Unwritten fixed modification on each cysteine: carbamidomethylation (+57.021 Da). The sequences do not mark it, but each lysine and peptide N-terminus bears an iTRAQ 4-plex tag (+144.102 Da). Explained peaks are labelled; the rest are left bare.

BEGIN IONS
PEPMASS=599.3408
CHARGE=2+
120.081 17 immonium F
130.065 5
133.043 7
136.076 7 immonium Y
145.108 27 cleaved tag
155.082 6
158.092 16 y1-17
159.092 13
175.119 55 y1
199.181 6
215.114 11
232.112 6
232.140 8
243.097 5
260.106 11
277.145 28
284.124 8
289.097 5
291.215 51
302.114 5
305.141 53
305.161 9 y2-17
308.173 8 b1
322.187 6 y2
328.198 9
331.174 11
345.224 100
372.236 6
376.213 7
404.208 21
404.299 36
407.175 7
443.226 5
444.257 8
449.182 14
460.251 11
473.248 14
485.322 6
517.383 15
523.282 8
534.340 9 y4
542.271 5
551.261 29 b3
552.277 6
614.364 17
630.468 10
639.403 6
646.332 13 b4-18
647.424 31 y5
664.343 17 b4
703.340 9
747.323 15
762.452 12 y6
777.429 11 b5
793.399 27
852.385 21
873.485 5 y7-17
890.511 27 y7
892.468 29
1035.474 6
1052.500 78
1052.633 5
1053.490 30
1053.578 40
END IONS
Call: YQDILVFR (prob. 0.99)
Formula: C54[13C]3H88N13[15N]O14 | Calculated monoisotopic mass: 1196.6675 Da | Share of listed intensity explained: 27% | Backbone bonds with an ion: 7 of 7 | Protein match: Spermidine synthase (Srm, Q64674) | Location: 48-55 | Residues the ladder does not order: none

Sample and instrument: Species of origin: Mus musculus. Experimental condition: material: sperm; itraq mix: Cmtm4 knockout and wild type. Enzyme: trypsin. Analysis was carried out on Q Exactive.